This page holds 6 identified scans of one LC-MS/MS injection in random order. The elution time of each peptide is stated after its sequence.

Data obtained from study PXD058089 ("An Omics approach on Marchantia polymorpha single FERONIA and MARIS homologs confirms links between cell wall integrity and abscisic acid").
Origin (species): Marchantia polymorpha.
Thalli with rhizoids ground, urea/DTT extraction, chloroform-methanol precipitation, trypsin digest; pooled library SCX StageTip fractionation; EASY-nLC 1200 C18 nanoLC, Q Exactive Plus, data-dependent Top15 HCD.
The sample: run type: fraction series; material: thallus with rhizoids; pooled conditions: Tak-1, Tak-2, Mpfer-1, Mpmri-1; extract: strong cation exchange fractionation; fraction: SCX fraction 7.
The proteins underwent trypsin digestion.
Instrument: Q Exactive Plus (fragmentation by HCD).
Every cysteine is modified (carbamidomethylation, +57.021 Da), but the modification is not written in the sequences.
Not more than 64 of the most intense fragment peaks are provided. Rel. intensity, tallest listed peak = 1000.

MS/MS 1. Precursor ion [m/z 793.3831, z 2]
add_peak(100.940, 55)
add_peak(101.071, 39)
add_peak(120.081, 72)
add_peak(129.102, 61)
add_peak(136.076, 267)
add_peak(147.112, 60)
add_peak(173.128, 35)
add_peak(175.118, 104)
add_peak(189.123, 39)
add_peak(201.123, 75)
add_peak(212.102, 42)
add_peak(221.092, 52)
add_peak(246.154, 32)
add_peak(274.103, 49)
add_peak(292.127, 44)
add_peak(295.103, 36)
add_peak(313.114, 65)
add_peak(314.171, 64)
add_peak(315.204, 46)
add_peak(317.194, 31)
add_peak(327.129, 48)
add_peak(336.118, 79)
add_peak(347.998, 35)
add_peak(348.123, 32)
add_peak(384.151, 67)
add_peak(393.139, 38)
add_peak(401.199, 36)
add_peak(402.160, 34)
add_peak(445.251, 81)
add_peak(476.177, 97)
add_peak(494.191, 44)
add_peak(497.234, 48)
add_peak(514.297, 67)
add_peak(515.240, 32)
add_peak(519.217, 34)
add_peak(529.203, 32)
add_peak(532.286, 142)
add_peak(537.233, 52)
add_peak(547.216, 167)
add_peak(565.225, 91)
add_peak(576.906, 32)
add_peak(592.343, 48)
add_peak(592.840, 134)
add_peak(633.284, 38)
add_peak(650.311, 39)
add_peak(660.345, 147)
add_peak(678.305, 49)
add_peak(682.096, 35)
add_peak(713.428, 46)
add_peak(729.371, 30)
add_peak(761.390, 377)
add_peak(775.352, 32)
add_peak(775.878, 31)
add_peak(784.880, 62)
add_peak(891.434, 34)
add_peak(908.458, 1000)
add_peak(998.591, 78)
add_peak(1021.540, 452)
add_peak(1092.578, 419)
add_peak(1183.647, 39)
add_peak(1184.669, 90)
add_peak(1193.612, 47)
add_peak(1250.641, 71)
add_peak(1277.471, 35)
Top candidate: YGN[Deamidated]GTAIFTQSGAAAR
Certainty: very strong
Other possibilities: none
Peaks accounted for: {"175.118": "y1", "246.154": "y2", "317.194": "y3", "445.251": "y5", "532.286": "y6", "660.345": "y7", "761.390": "y8", "908.458": "y9", "1021.540": "y10", "1092.578": "y11", "1193.612": "y12", "1250.641": "y13", "221.092": "b2", "336.118": "b3", "393.139": "b4", "494.191": "b5", "565.225": "b6", "678.305": "b7", "891.434": "y9-NH3", "476.177": "b5-H2O", "547.216": "b6-H2O", "537.233": "a6", "650.311": "a7", "784.880": "p-NH3++", "274.103": "int N[Deamidated]GT", "101.071": "imm Q", "120.081": "imm F", "136.076": "imm Y"}
Recorded at 61.4 min

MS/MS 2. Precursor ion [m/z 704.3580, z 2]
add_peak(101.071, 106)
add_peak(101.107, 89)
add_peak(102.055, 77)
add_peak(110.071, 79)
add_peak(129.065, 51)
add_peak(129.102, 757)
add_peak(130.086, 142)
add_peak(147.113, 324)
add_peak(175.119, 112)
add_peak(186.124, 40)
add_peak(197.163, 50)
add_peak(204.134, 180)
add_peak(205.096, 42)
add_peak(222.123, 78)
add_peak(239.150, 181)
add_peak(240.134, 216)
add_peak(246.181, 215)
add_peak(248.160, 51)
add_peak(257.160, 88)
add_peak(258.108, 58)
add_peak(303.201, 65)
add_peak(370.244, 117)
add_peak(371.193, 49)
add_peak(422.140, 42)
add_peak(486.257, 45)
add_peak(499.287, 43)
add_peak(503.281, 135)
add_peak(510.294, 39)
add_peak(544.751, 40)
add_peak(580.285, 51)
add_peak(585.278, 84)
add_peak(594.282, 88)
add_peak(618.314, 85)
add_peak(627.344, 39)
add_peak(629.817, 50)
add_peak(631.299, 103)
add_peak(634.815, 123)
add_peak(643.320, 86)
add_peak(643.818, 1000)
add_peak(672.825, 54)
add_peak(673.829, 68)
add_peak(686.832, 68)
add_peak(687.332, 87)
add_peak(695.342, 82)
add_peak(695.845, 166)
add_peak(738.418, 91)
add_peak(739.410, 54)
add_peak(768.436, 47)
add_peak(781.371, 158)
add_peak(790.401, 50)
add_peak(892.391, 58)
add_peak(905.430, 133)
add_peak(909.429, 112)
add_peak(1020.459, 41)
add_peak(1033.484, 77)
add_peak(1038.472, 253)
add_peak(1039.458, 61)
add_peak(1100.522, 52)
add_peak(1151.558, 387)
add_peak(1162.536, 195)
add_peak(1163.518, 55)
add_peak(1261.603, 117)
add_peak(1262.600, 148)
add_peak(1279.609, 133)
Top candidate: KQIEQYN[Deamidated]QEVK
Certainty: very strong
Other possibilities: none
Peaks accounted for: {"147.113": "y1", "246.181": "y2", "503.281": "y4", "618.314": "y5", "781.371": "y6", "909.429": "y7", "1038.472": "y8", "1151.558": "y9", "1279.609": "y10", "257.160": "b2", "370.244": "b3", "499.287": "b4", "627.344": "b5", "790.401": "b6", "905.430": "b7", "1033.484": "b8", "1162.536": "b9", "1261.603": "b10", "631.299": "b10++", "129.102": "y1-H2O", "130.086": "y1-NH3", "486.257": "y4-NH3", "1020.459": "y8-H2O", "239.150": "b2-H2O", "240.134": "b2-NH3", "101.107": "a1", "695.845": "p-NH3++", "258.108": "int EQ", "371.193": "int QIE", "101.071": "imm Q", "102.055": "imm E", "1262.600": "b10 iso1"}
Recorded at 27.8 min

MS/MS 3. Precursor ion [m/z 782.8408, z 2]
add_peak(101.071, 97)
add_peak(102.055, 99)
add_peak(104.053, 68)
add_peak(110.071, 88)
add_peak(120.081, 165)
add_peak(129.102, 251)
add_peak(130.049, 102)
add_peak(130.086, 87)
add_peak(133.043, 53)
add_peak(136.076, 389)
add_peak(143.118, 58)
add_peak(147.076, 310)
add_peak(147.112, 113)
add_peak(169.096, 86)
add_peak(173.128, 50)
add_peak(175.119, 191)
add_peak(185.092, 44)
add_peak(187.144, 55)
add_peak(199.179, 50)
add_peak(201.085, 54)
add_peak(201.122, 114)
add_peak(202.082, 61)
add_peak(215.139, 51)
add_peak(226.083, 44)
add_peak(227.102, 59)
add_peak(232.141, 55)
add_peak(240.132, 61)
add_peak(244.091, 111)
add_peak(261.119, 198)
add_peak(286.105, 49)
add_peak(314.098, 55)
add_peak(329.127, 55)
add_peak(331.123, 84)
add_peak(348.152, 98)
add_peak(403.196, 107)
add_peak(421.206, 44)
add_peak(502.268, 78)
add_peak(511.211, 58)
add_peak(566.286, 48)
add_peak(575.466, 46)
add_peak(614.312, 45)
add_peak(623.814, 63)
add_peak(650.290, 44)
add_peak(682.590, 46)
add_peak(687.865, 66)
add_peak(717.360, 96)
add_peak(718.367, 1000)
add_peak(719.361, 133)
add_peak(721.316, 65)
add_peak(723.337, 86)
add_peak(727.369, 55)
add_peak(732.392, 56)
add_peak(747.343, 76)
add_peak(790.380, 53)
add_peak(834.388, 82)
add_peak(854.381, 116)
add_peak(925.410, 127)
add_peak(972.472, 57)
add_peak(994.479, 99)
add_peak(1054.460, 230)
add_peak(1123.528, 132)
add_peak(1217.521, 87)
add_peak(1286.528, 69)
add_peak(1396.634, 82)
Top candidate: KFNDAFMAEYSNQ
Certainty: very strong
Other possibilities: none
Peaks accounted for: {"147.076": "y1", "261.119": "y2", "348.152": "y3", "511.211": "y4", "723.337": "b6", "854.381": "b7", "925.410": "b8", "1054.460": "b9", "1217.521": "b10", "130.049": "y1-NH3", "244.091": "y2-NH3", "331.123": "y3-NH3", "1286.528": "b11-H2O", "101.071": "imm Q", "102.055": "imm E", "104.053": "imm M", "120.081": "imm F", "136.076": "imm Y"}
Recorded at 72.3 min

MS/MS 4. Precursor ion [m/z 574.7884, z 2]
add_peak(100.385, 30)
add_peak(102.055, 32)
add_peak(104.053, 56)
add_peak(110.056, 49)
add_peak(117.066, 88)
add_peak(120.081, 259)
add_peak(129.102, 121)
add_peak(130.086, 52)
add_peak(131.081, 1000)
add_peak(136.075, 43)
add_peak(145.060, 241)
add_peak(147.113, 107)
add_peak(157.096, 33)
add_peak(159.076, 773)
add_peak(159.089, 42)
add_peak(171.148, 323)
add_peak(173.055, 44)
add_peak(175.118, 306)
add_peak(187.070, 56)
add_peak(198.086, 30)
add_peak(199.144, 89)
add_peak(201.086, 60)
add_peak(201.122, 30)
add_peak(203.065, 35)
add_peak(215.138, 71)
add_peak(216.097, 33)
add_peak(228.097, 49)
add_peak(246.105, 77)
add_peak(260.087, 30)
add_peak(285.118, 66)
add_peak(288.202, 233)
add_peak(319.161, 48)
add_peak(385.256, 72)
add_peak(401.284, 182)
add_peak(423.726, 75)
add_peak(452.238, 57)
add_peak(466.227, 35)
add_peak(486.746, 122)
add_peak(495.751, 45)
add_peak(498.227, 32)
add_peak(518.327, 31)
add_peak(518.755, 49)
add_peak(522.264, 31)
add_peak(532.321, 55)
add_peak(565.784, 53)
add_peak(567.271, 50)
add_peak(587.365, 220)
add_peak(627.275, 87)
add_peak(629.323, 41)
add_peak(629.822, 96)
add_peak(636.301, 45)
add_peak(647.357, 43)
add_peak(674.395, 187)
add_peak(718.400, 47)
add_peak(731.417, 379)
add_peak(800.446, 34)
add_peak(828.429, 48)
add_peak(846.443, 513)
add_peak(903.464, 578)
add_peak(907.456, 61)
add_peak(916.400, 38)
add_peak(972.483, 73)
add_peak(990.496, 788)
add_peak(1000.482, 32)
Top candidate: SASGN[Deamidated]GSWIIR
Certainty: very strong
Other possibilities: none
Peaks accounted for: {"175.118": "y1", "288.202": "y2", "401.284": "y3", "587.365": "y4", "674.395": "y5", "731.417": "y6", "846.443": "y7", "423.726": "y7++", "903.464": "y8", "452.238": "y8++", "990.496": "y9", "495.751": "y9++", "159.076": "b2", "246.105": "b3", "828.429": "y7-H2O", "972.483": "y9-H2O", "486.746": "y9-H2O++", "522.264": "y10-H2O++", "228.097": "b3-H2O", "285.118": "b4-H2O", "131.081": "a2", "565.784": "p-H2O++", "117.066": "int SG-CO", "145.060": "int SG", "173.055": "int GN[Deamidated]", "198.086": "int ASG-H2O", "216.097": "int ASG", "260.087": "int SGN[Deamidated]", "159.089": "imm W"}
Recorded at 64.8 min

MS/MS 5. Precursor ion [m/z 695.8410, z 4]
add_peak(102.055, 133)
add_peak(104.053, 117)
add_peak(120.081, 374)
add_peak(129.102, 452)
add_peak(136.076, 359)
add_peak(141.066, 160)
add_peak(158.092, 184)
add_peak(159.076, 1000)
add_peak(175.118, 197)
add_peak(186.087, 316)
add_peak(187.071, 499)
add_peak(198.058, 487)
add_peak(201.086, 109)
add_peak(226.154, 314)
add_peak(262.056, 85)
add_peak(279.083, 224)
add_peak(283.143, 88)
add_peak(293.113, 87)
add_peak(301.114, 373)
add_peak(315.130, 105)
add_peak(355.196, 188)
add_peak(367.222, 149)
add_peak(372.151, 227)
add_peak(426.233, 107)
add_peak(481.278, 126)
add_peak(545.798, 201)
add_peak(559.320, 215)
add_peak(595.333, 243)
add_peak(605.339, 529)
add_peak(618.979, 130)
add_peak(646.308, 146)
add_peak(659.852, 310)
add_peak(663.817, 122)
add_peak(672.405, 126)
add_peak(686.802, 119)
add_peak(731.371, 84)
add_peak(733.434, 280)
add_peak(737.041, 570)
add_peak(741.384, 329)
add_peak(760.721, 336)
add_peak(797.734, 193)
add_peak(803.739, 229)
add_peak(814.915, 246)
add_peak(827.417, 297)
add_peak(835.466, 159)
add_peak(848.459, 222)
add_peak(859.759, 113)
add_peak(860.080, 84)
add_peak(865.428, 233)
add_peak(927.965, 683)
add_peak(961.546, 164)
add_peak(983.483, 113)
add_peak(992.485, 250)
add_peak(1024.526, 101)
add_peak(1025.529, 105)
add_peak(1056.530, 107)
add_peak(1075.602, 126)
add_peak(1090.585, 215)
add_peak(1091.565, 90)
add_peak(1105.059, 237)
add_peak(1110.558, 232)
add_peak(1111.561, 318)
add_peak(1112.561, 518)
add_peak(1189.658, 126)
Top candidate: DANAEAPKEPEFYEVELDKPYGLR
Certainty: very strong
Other possibilities: none
Peaks accounted for: {"175.118": "y1", "605.339": "y5", "733.434": "y6", "367.222": "y6++", "848.459": "y7", "961.546": "y8", "481.278": "y8++", "1090.585": "y9", "545.798": "y9++", "1189.658": "y10", "595.333": "y10++", "659.852": "y11++", "741.384": "y12++", "814.915": "y13++", "927.965": "y15++", "618.979": "y15+++", "992.485": "y16++", "1056.530": "y17++", "1105.059": "y18++", "737.041": "y18+++", "760.721": "y19+++", "803.739": "y20+++", "827.417": "y21+++", "865.428": "y22+++", "187.071": "b2", "301.114": "b3", "372.151": "b4", "158.092": "y1-NH3", "983.483": "y16-H2O++", "159.076": "a2", "186.087": "int AN", "201.086": "int AE", "226.154": "int PK", "293.113": "int YE", "315.130": "int NAE", "355.196": "int PKE", "426.233": "int EAPK", "102.055": "imm E", "120.081": "imm F", "136.076": "imm Y"}
Recorded at 79.9 min

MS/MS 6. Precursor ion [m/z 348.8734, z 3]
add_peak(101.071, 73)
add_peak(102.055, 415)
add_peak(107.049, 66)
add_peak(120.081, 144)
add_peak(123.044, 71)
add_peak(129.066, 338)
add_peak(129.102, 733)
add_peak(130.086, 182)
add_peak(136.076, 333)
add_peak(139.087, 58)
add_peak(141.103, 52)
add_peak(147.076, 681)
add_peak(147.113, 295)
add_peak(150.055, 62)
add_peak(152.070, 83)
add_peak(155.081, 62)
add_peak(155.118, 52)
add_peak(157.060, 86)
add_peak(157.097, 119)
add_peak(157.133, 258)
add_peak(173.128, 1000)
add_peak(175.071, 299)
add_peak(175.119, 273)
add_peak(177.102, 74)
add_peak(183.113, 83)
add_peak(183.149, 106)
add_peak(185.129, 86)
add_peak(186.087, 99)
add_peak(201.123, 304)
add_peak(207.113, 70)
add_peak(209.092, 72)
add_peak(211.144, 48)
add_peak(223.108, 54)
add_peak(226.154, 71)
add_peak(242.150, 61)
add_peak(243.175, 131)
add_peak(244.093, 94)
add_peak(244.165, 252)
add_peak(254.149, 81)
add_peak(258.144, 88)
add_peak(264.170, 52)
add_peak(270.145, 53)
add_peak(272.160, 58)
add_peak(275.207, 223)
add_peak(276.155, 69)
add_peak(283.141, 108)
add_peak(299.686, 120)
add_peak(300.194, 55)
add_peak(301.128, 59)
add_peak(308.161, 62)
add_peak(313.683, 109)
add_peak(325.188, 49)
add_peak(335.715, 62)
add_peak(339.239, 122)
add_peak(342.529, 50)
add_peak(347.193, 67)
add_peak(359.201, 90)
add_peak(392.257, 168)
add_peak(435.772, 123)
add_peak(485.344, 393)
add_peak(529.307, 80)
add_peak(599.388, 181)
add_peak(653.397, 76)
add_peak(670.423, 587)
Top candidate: SSSLANPIKK
Certainty: very strong
Other possibilities: none
Peaks accounted for: {"147.113": "y1", "275.207": "y2", "485.344": "y4", "243.175": "y4++", "599.388": "y5", "300.194": "y5++", "670.423": "y6", "335.715": "y6++", "392.257": "y7++", "435.772": "y8++", "175.071": "b2", "129.102": "y1-H2O", "130.086": "y1-NH3", "653.397": "y6-NH3", "157.060": "b2-H2O", "244.093": "b3-H2O", "147.076": "a2", "254.149": "int SLA-H2O", "272.160": "int SLA", "283.141": "int ANP", "325.188": "int NPI", "339.239": "int PIK"}
Recorded at 24.4 min